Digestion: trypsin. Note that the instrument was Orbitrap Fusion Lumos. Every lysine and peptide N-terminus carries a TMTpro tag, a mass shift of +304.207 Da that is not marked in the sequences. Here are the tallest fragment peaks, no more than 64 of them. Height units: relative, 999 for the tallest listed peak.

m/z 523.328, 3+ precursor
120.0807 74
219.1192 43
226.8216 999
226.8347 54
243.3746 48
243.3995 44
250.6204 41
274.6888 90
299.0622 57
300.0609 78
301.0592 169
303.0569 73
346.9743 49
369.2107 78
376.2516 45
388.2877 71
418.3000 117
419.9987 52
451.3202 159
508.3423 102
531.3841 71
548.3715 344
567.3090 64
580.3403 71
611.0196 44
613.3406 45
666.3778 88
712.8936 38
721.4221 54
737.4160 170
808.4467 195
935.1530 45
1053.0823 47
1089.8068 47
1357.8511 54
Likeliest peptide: DFVAAVLPK (confidence 0.99)
Chemical formula: C62[13C]14H124N12[15N]4O18
Share of listed intensity explained: 31%
Neutral mass: 1566.962 Da
Annotated peaks:
120.0807 74 immonium F
219.1192 43 ?
226.8216 999 ?
226.8347 54 ?
243.3746 48 ?
243.3995 44 ?
250.6204 41 ?
274.6888 90 y2++
299.0622 57 ?
300.0609 78 ?
301.0592 169 ?
303.0569 73 ?
346.9743 49 ?
369.2107 78 ?
376.2516 45 ?
388.2877 71 ?
418.3000 117 ?
419.9987 52 ?
451.3202 159 y1+
508.3423 102 ?
531.3841 71 ?
548.3715 344 y2+
567.3090 64 b2+
580.3403 71 ?
611.0196 44 ?
613.3406 45 ?
666.3778 88 b3+
712.8936 38 ?
721.4221 54 ?
737.4160 170 b4+
808.4467 195 b5+
935.1530 45 ?
1053.0823 47 ?
1089.8068 47 ?
1357.8511 54 ?